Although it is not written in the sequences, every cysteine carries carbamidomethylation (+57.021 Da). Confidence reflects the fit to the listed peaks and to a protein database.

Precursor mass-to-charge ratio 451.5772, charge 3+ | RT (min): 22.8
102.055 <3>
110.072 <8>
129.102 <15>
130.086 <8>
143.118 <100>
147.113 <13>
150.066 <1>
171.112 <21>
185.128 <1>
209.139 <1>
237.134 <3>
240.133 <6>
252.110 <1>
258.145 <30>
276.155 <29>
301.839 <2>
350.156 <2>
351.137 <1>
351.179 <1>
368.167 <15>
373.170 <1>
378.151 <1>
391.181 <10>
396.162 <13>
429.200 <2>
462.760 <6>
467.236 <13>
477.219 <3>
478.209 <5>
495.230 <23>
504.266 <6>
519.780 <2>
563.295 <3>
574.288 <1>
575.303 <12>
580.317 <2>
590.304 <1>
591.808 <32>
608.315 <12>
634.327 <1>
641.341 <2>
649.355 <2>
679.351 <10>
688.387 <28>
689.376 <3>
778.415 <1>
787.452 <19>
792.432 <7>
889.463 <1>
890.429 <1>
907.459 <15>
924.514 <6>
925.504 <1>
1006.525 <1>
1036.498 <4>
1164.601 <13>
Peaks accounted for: 147.113 y1 +K; 276.155 y2 +E; 391.181 y3 +D; 504.266 y4 +L; 575.303 y5 +A; 688.387 y6 +L; 787.452 y7 +V; 924.514 y8 +H; 462.760 y8 2+; 519.780 y9 2+ +N; 563.295 y10 2+ +S; 591.808 y11 2+ +G; 641.341 y12 2+ +V; 171.112 b2 +AV; 778.415 b8; 129.102 y1-H2O; 130.086 y1-NH3; 258.145 y2-H2O; 373.170 y3-H2O; 1164.601 y11-H2O; 143.118 a2; 185.128 int LA; 209.139 int HV-CO; 237.134 int HV; 252.110 int NH; 351.179 int NHV; 396.162 int GSNH; 429.200 int ALDE; 102.055 E immonium; 110.072 H immonium
Peptide: AVGSNHVLALDEK
Est. probability: 0.99
Intensity explained: 75%
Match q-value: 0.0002
Precursor neutral mass: 1351.710 Da

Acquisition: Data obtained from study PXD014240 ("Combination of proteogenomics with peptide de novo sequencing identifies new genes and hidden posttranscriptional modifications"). This one is from Sordaria macrospora. Recorded for this sample: strain: R19027 (wild type); genotype: wild type; genome: PRJNA391581; material: mycelium; time: 7 days; medium: BMM liquid medium; method: trypsin digestion, pH 8. Digestion enzyme: trypsin.